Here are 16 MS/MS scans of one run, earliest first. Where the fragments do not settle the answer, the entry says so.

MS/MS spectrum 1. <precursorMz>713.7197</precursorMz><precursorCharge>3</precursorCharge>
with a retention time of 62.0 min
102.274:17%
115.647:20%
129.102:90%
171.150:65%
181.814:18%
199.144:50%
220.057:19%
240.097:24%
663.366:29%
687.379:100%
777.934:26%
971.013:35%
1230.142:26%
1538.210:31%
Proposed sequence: VVEQETKPIDGQKPGTSGLR
Estimated confidence: 0.60
Close rivals: something unlisted (confidence 0.40)
Peak labels: y7 (687.38), a2 (171.15), b2 (199.14), y18^2+ (971.01), y13^2+ (663.37), y15^2+ (777.93)

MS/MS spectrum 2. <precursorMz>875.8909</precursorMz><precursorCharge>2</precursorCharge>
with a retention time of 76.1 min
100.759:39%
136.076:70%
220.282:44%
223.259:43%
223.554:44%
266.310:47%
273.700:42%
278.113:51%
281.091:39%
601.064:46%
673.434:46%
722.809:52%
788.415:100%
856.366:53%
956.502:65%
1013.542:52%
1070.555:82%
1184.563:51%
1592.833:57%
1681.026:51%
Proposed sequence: YNC(cam)ENGGPAPESLTNK
Estimated confidence: 0.90
Close rivals: none close
Theoretical neutral mass: 1749.7628 Da; Stretches of unproven order: Y1-N2, C3-N5, P8-A9, P10-K16
Peak labels: y7 (788.42), y11 (1070.56), Imm-Y (136.08), y9 (956.50), y10 (1013.54), b2 (278.11)

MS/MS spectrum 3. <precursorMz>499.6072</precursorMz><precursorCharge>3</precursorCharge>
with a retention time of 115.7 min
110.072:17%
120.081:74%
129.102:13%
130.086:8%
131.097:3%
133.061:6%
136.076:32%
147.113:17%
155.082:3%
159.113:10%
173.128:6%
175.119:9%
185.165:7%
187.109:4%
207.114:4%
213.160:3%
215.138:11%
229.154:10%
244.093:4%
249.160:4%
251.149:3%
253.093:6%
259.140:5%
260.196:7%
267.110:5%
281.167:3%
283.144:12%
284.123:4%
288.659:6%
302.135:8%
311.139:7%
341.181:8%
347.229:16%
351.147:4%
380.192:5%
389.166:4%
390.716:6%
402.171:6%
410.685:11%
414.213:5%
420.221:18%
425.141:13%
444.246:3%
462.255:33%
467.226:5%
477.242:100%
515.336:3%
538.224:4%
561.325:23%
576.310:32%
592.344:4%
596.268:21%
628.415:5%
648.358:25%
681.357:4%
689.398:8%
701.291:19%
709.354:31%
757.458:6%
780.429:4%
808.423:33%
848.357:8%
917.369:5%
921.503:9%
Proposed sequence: TDIHEIVLVGGSTR
Estimated confidence: 0.99
Close rivals: none close
Theoretical neutral mass: 1495.7995 Da; Protein: Uncharacterized protein (LOC112288048, A9T7Y9); Stretches of unproven order: T1-H4, G11-T13
Peak labels: y5 (477.24), b7 (808.42), y6 (576.31), b6 (709.35), b5 (596.27), y4 (420.22), Imm-H (110.07), b8 (921.50), y1 (175.12), y7 (689.40), y6^2+ (288.66), b4 (467.23), int. IHE (380.19), y2-NH3 (259.14), a6 (681.36), a7 (780.43)
Another precursor seems to contribute: YLHDGDFSVDSLK (3+), giving y1 (147.11), y2 (260.20), y3 (347.23), b3 (414.21), y4 (462.26), y5 (561.33), y6 (648.36), b6 (701.29), b7 (848.36)

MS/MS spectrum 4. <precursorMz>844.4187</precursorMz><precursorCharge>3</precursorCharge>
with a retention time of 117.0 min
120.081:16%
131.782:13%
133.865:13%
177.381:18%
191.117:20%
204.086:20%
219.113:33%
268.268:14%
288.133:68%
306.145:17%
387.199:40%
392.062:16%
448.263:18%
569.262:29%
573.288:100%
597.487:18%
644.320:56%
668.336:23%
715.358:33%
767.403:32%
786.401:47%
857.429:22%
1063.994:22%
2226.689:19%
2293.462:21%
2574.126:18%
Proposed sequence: FASVPSGGGGGVVVASGGGSSAAAAPAEEK
Estimated confidence: 0.60
Close rivals: something unlisted (confidence 0.40)
Peak labels: y5 (573.29), b3-H2O (288.13), y6 (644.32), y8 (786.40), b4-H2O (387.20), b2 (219.11), y7 (715.36), y9 (857.43), a2 (191.12), b3 (306.15), Imm-F (120.08)

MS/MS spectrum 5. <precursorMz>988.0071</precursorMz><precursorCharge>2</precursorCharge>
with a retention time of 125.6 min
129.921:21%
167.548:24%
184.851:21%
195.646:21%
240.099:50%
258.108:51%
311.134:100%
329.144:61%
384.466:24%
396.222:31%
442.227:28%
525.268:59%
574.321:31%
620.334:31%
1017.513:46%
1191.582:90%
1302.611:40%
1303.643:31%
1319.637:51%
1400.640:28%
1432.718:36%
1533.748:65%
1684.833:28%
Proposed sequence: EQAITIQSSGGLSEADIQK
Estimated confidence: 0.90
Close rivals: none close
Theoretical neutral mass: 1973.9906 Da; Stretches of unproven order: E1-Q2, G10-E14, A15-K19
Peak labels: b3-H2O (311.13), y12 (1191.58), y15 (1533.75), b3 (329.14), b5-H2O (525.27), y13 (1319.64), b2 (258.11), b2-H2O (240.10), y10 (1017.51), y13-NH3 (1302.61), y14 (1432.72), y5 (574.32), b4 (442.23)

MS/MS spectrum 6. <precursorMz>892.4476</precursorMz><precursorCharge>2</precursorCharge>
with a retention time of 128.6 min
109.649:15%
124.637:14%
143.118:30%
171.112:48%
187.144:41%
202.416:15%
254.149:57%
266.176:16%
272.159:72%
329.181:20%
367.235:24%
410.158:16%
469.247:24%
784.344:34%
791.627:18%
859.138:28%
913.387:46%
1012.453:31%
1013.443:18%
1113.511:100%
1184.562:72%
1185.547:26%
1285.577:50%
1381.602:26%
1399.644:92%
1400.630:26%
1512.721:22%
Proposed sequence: GITINTATVEYETESR
Estimated confidence: 0.90
Close rivals: none close
Theoretical neutral mass: 1782.8636 Da; Protein: Elongation factor Tu (LOC112286856, A0A2K1LBF5); Stretches of unproven order: G1-I2, Y11-R16
Peak labels: y9 (1113.51), y12 (1399.64), y10 (1184.56), b3 (272.16), b3-H2O (254.15), y11 (1285.58), b2 (171.11), y7 (913.39), y6 (784.34), y8 (1012.45), a2 (143.12), y12-H2O (1381.60), b4-H2O (367.24), y13 (1512.72), int. TIN (329.18)

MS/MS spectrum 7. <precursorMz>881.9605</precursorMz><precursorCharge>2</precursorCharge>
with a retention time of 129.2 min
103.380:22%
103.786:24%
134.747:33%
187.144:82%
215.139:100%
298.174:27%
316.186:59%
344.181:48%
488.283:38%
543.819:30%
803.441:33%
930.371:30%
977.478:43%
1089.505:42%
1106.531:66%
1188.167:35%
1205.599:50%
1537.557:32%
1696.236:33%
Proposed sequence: TITLEVESSDSIQNVK
Estimated confidence: 0.90
Close rivals: none close
Theoretical neutral mass: 1761.8996 Da; Stretches of unproven order: T1-I2, L4-E5, E7-I12, Q13-K16
Peak labels: b2 (215.14), a2 (187.14), y10 (1106.53), b3 (316.19), y11 (1205.60), int. TLE (344.18), y10-NH3 (1089.51), y4 (488.28), b3-H2O (298.17)

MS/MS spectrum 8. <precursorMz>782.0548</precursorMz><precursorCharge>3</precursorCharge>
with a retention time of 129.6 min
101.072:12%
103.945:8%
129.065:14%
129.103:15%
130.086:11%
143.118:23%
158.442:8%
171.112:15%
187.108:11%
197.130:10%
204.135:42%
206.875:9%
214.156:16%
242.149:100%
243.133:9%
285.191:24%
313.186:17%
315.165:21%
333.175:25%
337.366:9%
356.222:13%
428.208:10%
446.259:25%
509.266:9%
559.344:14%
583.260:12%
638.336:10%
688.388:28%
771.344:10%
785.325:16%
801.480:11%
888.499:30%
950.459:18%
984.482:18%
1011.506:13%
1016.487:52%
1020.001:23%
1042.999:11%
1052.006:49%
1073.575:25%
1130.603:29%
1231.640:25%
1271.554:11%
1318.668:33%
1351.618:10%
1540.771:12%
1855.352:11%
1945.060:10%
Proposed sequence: AGLADQM(ox)SHVSTGGGASLELLEGK
Estimated confidence: 0.99
Close rivals: none close
Theoretical neutral mass: 2343.1376 Da; Stretches of unproven order: A1-G2, Q6-V10, G14-A16, G23-K24
Peak labels: b3 (242.15), y20^2+ (1016.49), y21^2+ (1052.01), y2 (204.14), y14 (1318.67), y8 (888.50), y12 (1130.60), y6 (688.39), y4 (446.26), y13 (1231.64), y3 (333.18), y11 (1073.58), a4 (285.19), int. GL-CO (143.12), y21-CH4SO^2+ (1020.00), y3-H2O (315.17), y20-CH4SO^2+ (984.48), y19-NH3^2+ (950.46), b4 (313.19), a3 (214.16), y1-H2O (129.10), int. GL (171.11), b2 (129.07), y5 (559.34), a2 (101.07), y21-H2O^2+ (1043.00), b13 (1271.55), y7 (801.48), y1-NH3 (130.09), y2-NH3 (187.11), b5 (428.21), int. LE (243.13)

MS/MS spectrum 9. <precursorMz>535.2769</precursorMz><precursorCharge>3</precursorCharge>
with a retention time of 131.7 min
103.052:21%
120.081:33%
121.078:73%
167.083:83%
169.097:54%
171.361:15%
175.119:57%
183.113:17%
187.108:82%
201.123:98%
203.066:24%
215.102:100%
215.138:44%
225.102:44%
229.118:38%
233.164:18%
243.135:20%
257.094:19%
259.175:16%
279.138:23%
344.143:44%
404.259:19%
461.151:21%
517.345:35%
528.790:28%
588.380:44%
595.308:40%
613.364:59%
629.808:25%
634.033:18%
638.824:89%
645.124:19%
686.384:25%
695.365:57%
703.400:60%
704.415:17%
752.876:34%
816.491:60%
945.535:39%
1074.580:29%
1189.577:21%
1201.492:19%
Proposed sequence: VDLSDEELDALTKR
Estimated confidence: 0.99
Close rivals: none close
Theoretical neutral mass: 1602.8101 Da; Protein: Malate dehydrogenase (LOC112290003, A0A2K1JPZ2); Stretches of unproven order: T12-K13
Peak labels: b2 (215.10), int. LS (201.12), y11^2+ (638.82), a2 (187.11), y6 (703.40), y7 (816.49), y12^2+ (695.37), y1 (175.12), y5 (588.38), int. LT (215.14), y10^2+ (595.31), y8 (945.54), int. DL (229.12), y4 (517.35), y13^2+ (752.88), y9 (1074.58), y9-H2O^2+ (528.79), y11-H2O^2+ (629.81), y6-NH3 (686.38), int. SD (203.07), int. SDEE (461.15), int. EL (243.14), y3 (404.26), int. LS-H2O (183.11), y4^2+ (259.18)

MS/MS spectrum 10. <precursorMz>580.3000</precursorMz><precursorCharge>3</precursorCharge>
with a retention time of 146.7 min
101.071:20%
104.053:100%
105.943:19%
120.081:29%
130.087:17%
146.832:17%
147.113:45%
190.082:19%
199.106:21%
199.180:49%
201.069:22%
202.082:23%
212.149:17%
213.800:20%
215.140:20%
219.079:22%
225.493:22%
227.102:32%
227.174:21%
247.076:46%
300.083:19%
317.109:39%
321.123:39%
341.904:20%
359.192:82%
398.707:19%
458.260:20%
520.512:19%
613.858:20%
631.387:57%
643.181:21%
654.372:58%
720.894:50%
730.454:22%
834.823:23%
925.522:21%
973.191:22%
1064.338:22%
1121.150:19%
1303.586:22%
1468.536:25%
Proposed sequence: MDGQPELFIHIVPDK
Estimated confidence: 0.85
Close rivals: something unlisted (confidence 0.15)
Theoretical neutral mass: 1737.8760 Da; Stretches of unproven order: M1-D2, G3-Q4, P5-I11, P13-D14
Peak labels: Imm-M (104.05), y3 (359.19), y11^2+ (654.37), b2 (247.08), y1 (147.11), Imm-F (120.08), a2 (219.08), y4 (458.26), Imm-Q (101.07), y1-NH3 (130.09)

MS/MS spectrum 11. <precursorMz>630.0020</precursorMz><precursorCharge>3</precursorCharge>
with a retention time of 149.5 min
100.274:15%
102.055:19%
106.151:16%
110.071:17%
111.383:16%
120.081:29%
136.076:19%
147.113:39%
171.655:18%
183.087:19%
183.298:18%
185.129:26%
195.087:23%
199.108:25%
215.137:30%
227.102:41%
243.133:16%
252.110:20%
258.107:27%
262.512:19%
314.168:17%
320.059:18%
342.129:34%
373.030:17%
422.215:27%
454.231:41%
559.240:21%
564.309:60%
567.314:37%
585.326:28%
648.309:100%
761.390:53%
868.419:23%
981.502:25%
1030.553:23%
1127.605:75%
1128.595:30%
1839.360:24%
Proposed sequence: GHGLGPEIPEDLYHLIK
Estimated confidence: 0.90
Close rivals: none close
Theoretical neutral mass: 1886.9890 Da; Protein: Small ribosomal subunit protein uS15 N-terminal domain-containing protein (LOC112284262, A9RKW1); Stretches of unproven order: G1-H2, L4-G5, P6-E7, E10-I16
Peak labels: b7 (648.31), y9 (1127.61), y9^2+ (564.31), b8 (761.39), int. PE (227.10), y1 (147.11), int. PED (342.13), int. EI-CO (215.14), b5 (422.22), int. PE-CO (199.11), y8 (1030.55), b2 (195.09), b3 (252.11), Imm-Y (136.08), Imm-E (102.06), Imm-H (110.07), int. EI (243.13)

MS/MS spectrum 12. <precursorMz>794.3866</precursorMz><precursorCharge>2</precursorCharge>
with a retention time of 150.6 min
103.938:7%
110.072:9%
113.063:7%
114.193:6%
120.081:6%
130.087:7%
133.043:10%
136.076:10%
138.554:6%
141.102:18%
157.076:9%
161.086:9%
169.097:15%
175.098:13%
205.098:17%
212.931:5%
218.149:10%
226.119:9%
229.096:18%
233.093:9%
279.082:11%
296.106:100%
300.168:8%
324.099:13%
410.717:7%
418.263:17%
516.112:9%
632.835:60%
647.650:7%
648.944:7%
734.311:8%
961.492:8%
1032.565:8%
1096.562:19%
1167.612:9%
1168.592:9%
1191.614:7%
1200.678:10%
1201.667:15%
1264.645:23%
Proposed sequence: C(cam)YPAGFM(ox)DVISIAK
Estimated confidence: 0.90
Close rivals: none close
Theoretical neutral mass: 1586.7473 Da; Stretches of unproven order: C1-Y2, G5-I10, S11-I12, A13-K14
Peak labels: a2 (296.11), y12^2+ (632.84), y12 (1264.65), y10 (1096.56), int. PA-CO (141.10), int. GF (205.10), y4 (418.26), int. PA (169.10), b2 (324.10), Imm-Y (136.08), y2 (218.15), a1 (133.04), int. PAG (226.12), y11 (1167.61), y10-CH4SO (1032.57), y1-NH3 (130.09), Imm-F (120.08)

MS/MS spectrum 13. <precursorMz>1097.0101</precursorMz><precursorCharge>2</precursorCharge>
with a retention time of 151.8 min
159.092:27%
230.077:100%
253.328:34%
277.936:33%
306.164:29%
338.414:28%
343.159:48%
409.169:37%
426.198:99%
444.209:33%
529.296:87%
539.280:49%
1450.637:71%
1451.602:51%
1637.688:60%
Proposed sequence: DNLTLWTSDM(ox)QDEVGPEVK
Estimated confidence: 0.90
Close rivals: none close
Theoretical neutral mass: 2191.9943 Da; Protein: 14-3-3 domain-containing protein (LOC112276887, A9SFJ9); Stretches of unproven order: D1-N2, L5-W6, T7-V14, G15-K19
Peak labels: b2 (230.08), b4-H2O (426.20), y5 (529.30), y13 (1450.64), b5-H2O (539.28), b3 (343.16), b4 (444.21), Imm-W (159.09)

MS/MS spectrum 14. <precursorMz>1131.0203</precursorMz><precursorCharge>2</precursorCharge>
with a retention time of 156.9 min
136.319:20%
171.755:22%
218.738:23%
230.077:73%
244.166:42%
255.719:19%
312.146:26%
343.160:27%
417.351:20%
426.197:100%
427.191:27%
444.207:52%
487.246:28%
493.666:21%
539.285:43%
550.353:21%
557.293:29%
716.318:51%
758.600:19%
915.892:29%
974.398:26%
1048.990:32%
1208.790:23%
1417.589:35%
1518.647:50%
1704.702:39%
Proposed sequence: DNLTLWTSDLQEEGGDDQPK
Estimated confidence: 0.99
Close rivals: none close
Theoretical neutral mass: 2260.0131 Da; Stretches of unproven order: D1-N2, S8-Q11, G14-D16, D17-Q18, P19-K20
Peak labels: b4-H2O (426.20), b2 (230.08), b4 (444.21), y7 (716.32), y14 (1518.65), b5-H2O (539.29), y2 (244.17), y15 (1704.70), y13 (1417.59), b5 (557.29), y4 (487.25), b3 (343.16), y9 (974.40)

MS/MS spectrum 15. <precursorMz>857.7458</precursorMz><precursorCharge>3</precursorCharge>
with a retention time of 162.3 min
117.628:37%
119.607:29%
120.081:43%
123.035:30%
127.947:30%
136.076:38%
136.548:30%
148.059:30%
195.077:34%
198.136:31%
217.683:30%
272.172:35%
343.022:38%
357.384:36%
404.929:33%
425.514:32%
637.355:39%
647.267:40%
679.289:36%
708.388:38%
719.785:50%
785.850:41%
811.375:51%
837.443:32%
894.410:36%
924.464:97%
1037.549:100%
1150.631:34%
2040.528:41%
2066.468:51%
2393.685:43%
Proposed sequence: M(ox)IHNGIEYGDM(ox)QLISEAYDVLK
Estimated confidence: 0.90
Close rivals: none close
Theoretical neutral mass: 2570.2033 Da; Stretches of unproven order: M1-E7, Y8-M11, Y18-K22
Peak labels: y9 (1037.55), y8 (924.46), b7 (811.38), b11^2+ (647.27), y5 (637.36), Imm-Y (136.08), y6 (708.39), y10 (1150.63), y7 (837.44)

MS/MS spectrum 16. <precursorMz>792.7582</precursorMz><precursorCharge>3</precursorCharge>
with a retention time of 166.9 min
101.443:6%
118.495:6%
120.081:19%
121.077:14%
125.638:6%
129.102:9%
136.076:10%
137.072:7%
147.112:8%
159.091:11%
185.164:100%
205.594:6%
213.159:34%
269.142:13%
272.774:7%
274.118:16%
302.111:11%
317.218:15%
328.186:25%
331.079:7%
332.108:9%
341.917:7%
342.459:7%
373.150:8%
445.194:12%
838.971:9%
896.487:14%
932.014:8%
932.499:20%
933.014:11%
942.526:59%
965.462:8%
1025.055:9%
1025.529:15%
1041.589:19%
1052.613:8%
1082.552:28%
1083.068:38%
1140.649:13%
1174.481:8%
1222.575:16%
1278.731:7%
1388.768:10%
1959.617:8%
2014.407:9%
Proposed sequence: IVDWADITNAHVVPGSGIVDGLK
Estimated confidence: 0.90
Close rivals: none close
Theoretical neutral mass: 2375.2485 Da; Protein: Uridine 5'-monophosphate synthase (LOC112280381, A9RSH8); Stretches of unproven order: I1-V2, I7-H11, P14-D20, G21-L22
Peak labels: a2 (185.16), y10 (942.53), b2 (213.16), y21^2+ (1082.55), b3 (328.19), y11 (1041.59), int. DW-CO (274.12), y3 (317.22), y18^2+ (896.49), y12 (1140.65), int. DW (302.11), Imm-W (159.09), y20^2+ (1025.06), y1-H2O (129.10), y17^2+ (838.97), y19^2+ (932.01), y1 (147.11), int. DWA (373.15)

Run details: The sample is from Physcomitrium patens. The sample: material: protonema; treatment: high light; time: 1 h; mixed genotypes: wild type background (plastid roGFP2 sensor line) and gr1 knockout. Digestion was done with trypsin. MS2 spectra: HCD, acquired on Q Exactive.